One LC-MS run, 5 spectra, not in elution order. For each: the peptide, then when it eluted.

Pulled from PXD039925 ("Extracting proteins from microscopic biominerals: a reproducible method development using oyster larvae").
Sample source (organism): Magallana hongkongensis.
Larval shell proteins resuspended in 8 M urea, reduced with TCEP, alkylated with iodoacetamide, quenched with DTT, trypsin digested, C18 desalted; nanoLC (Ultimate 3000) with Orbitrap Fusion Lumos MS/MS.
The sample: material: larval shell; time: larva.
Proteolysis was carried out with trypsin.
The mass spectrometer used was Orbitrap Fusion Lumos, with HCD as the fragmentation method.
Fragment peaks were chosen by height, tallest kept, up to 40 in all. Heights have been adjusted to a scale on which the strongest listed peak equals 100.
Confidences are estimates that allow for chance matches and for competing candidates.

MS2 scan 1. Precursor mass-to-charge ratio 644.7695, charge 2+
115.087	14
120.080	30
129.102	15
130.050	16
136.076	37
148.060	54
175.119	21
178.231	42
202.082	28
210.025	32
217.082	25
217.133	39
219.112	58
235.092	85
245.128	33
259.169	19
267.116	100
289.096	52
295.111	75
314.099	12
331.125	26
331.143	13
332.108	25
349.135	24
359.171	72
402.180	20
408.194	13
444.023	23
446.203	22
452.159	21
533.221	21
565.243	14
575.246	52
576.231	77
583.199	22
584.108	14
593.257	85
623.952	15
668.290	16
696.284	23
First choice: YMLC(cam)GAPFNSE
Assignment confidence: 0.99
Labelled peaks: 120.080: imm. F, 130.050: y1-H2O+, 136.076: imm. Y, 148.060: y1+, 202.082: int. NS, 217.082: y2-H2O+, 217.133: int. PF-CO, 235.092: y2+, 245.128: int. PF, 267.116: a2+, 289.096: int. C(cam)GA, 295.111: b2+, 331.125: y3-H2O+, 331.143: int. LC(cam)G, 332.108: y3-NH3+, 349.135: y3+, 359.171: int. PFN, 402.180: int. LC(cam)GA, 408.194: b3+, 446.203: int. PFNS, 575.246: y5-H2O+, 576.231: y5-NH3+, 593.257: y5+, 668.290: a6+, 696.284: b6+
Eluted at 72.1 min

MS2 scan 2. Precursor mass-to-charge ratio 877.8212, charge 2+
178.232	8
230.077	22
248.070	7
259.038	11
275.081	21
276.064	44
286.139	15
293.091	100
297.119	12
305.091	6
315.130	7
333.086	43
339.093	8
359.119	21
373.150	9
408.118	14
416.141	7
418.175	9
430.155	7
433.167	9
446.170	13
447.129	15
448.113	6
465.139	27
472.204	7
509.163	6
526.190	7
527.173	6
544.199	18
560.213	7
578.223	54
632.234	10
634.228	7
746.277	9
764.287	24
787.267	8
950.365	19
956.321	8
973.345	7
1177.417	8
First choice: NDEGQC(cam)TWGELGDC(cam)N
Assignment confidence: 0.99
Labelled peaks: 230.077: b2+, 275.081: y2-H2O+, 276.064: y2-NH3+, 286.139: int. LGD, 293.091: y2+, 297.119: int. EGQ-H2O, 315.130: int. EGQ, 333.086: int. GDC(cam), 359.119: b3+, 373.150: int. WGE, 408.118: y3+, 416.141: b4+, 430.155: int. DEGQ, 446.170: int. LGDC(cam), 447.129: y4-H2O+, 448.113: y4-NH3+, 465.139: y4+, 526.190: b5-H2O+, 527.173: b5-NH3+, 544.199: b5+, 560.213: y5-H2O+, 578.223: y5+, 746.277: y7-H2O+, 764.287: y7+, 787.267: b7-H2O+, 950.365: y8+, 973.345: b8-H2O+, 1177.417: b10+
Eluted at 59.5 min

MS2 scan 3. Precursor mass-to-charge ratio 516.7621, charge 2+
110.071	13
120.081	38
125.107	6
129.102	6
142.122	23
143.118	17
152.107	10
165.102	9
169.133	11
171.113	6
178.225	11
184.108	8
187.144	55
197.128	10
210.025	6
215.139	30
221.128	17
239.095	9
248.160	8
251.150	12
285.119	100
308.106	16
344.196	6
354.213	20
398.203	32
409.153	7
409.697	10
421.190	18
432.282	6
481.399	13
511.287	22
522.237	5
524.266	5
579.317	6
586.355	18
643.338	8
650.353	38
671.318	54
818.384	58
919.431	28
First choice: LTFC(cam)IIHE
Assignment confidence: 0.99
Labelled peaks: 110.071: imm. H, 120.081: imm. F, 187.144: a2+, 197.128: b2-H2O+, 215.139: b2+, 251.150: int. IH, 285.119: y2+, 308.106: int. FC(cam), 344.196: b3-H2O+, 398.203: y3+, 409.153: int. TFC(cam), 409.697: y6++, 421.190: int. FC(cam)I, 511.287: y4+, 522.237: b4+, 524.266: int. C(cam)IIH, 671.318: y5+, 818.384: y6+, 919.431: y7+
Eluted at 60.5 min

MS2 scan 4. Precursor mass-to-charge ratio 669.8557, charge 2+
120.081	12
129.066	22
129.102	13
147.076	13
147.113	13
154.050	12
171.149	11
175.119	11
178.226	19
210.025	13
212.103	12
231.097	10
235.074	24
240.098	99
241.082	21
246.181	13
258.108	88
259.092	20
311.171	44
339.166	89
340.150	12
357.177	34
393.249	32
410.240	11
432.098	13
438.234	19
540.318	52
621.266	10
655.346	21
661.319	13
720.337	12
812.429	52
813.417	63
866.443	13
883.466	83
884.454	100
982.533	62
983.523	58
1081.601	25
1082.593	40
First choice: EQVVAGTNFFVK
Assignment confidence: 0.99
Labelled peaks: 120.081: imm. F, 129.066: int. AG, 129.102: y1-H2O+, 147.113: y1+, 240.098: b2-H2O+, 241.082: b2-NH3+, 246.181: y2+, 258.108: b2+, 339.166: b3-H2O+, 340.150: b3-NH3+, 357.177: b3+, 393.249: y3+, 438.234: b4-H2O+, 540.318: y4+, 812.429: y7+, 866.443: y8-NH3+, 883.466: y8+, 982.533: y9+, 1081.601: y10+
Eluted at 58.2 min

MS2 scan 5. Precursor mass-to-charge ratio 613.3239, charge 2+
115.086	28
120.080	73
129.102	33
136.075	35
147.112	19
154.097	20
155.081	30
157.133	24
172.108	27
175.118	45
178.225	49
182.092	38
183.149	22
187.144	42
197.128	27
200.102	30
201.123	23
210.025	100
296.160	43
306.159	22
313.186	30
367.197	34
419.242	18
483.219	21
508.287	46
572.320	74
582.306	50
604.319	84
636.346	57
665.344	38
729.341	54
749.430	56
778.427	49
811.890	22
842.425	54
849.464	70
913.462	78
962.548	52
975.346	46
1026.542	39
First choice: QALALM(ox)YLMR
Assignment confidence: 0.99
Labelled peaks: 136.075: imm. Y, 172.108: a2+, 175.118: y1+, 182.092: b2-H2O+, 200.102: b2+, 296.160: b3-NH3+, 306.159: y2+, 313.186: b3+, 367.197: b4-NH3+, 419.242: y3+, 582.306: y4+, 604.319: parent-H2O++, 665.344: y5-CH4SO+, 729.341: y5+, 778.427: y6-CH4SO+, 842.425: y6+, 849.464: y7-CH4SO+, 913.462: y7+, 962.548: y8-CH4SO+, 1026.542: y8+
Eluted at 82.7 min